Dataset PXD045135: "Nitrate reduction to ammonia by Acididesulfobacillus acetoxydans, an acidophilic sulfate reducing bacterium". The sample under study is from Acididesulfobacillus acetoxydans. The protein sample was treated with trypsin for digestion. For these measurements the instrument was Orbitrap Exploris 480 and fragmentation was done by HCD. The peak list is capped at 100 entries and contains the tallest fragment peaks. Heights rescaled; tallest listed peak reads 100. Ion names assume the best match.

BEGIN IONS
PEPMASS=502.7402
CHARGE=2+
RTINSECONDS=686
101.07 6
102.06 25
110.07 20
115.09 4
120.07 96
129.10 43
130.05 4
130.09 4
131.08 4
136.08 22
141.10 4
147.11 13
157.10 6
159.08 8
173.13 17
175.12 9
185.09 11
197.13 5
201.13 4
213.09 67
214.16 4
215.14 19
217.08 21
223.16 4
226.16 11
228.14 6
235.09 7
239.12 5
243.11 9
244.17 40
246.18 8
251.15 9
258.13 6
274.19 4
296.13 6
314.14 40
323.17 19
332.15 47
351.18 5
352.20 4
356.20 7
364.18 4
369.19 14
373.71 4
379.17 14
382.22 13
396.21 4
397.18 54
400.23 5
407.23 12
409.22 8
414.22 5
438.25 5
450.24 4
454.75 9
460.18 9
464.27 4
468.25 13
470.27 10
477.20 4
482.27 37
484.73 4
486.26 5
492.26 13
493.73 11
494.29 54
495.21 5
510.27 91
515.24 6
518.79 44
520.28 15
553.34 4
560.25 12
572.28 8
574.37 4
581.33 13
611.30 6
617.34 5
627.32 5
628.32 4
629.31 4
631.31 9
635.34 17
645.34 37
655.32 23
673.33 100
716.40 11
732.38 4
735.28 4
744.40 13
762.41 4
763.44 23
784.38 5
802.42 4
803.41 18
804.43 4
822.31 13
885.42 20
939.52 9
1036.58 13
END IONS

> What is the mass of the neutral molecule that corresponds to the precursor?
That works out to 1003.466 Da: (m/z − 1.00728) × 2.

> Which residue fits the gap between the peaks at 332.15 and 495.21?
Difference 163.06, in line with tyrosine (Y) (residue mass 163.06).

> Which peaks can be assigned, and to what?
120.07: y1 +T
235.09: y2 +D
332.15: y3 +P
495.21: y4 +Y
159.08: b2 +TG
397.18: b4 +TH
510.27: b5 +I
673.33: b6 +Y
885.42: b8 +PD
102.06: y1-H2O
217.08: y2-H2O
314.14: y3-H2O
477.20: y4-H2O
364.18: y6-H2O++
379.17: b4-H2O
492.26: b5-H2O
655.32: b6-H2O
131.08: a2
369.19: a4
482.27: a5
645.34: a6
493.73: precursor-H2O++
185.09: internal PD-CO
213.09: internal PD
223.16: internal HI-CO
239.12: internal TH
251.15: internal HI
352.20: internal THI
409.22: internal GTHI
414.22: internal HIY
110.07: immonium H
136.08: immonium Y

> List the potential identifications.
TGTHIYPDT
Confidence: confident
Next best: none found

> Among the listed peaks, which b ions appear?
b2, b4, b5, b6 and b8.

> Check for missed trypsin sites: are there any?
Zero.